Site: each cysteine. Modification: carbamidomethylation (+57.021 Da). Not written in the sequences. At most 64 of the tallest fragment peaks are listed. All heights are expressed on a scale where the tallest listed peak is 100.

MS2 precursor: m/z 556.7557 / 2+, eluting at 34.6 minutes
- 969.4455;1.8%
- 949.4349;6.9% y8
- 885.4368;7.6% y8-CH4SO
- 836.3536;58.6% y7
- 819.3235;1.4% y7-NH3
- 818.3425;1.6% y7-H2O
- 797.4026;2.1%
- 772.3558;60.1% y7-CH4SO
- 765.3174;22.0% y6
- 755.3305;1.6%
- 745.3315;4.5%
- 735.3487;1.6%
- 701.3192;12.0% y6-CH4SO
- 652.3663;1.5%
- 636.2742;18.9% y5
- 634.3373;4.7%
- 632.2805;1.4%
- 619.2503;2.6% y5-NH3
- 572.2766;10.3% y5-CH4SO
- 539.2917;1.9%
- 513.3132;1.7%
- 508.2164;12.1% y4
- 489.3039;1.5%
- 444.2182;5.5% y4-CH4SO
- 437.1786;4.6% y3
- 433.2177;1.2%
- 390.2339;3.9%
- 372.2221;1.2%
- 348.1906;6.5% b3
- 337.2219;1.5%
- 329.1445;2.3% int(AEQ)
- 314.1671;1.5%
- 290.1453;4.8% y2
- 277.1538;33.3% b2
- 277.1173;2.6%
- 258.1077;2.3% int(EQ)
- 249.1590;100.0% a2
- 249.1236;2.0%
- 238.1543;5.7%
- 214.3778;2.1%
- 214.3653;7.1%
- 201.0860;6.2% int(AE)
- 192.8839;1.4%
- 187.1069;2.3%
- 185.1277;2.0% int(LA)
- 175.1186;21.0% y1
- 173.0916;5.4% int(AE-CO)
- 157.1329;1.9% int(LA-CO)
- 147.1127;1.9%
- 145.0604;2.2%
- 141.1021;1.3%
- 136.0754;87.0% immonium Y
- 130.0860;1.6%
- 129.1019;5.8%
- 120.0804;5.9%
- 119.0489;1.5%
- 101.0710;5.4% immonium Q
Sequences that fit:
- YLAEQAM(+15.99)DR - secure
Modifications: oxidation on M7; Formula: C46H73N13O17S; Mass error: +0.0 ppm; Explained intensity: 87%; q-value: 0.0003; Residues the ladder does not order: none

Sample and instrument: Digestion of the proteins employed trypsin. Tandem mass spectra were obtained on Q Exactive HF.